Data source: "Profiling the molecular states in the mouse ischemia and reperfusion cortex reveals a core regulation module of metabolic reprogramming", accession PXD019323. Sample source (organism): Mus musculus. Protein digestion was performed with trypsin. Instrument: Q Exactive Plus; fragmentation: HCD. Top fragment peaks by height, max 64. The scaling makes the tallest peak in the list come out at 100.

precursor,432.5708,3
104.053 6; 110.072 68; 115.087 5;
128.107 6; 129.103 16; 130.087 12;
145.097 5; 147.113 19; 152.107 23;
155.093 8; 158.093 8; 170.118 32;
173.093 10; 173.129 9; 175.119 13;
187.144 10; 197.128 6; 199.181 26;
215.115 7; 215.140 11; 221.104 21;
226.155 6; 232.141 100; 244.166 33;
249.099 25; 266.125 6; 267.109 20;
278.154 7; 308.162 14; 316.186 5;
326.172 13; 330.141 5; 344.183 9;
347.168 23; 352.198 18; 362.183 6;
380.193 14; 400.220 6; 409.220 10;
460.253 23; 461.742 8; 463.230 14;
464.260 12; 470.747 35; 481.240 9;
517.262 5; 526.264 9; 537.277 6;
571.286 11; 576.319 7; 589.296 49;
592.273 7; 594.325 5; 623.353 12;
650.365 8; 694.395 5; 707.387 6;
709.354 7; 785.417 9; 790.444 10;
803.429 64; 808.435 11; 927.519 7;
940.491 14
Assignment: LLEHK[+86.0368]EIDGR
Estimated confidence: fairly confident, 90%
Modified residues: hydroxyisobutyrylation on K5; Molecular formula: C56H94N16O19; Calculated monoisotopic mass: 1294.6881 Da; Precursor mass error: +1.9 ppm; Explained intensity: 61%; Organism: Mus musculus; Measured neutral mass: 1294.691 Da
Assignments:
  110.07 Imm-H
  158.09 y1-NH3
  175.12 y1
  199.18 a2
  215.12 y2-NH3
  232.14 y2
  249.10 internal EH-H2O
  267.11 internal EH
  316.19 internal K[+86.0368]E-CO
  326.17 internal K[+86.0368]E-H2O
  330.14 y3-NH3
  344.18 internal K[+86.0368]E
  347.17 y3
  352.20 internal HK[+86.0368]
  362.18 internal LEH-H2O
  380.19 internal LEH
  460.25 y4
  461.74 y7-H2O 2+
  463.23 internal EHK[+86.0368]-H2O
  470.75 y7 2+
  481.24 internal EHK[+86.0368]
  526.26 y8-H2O 2+
  571.29 y5-H2O
  589.30 y5
  594.33 internal LEHK[+86.0368]
  785.42 y6-H2O
  803.43 y6
  940.49 y7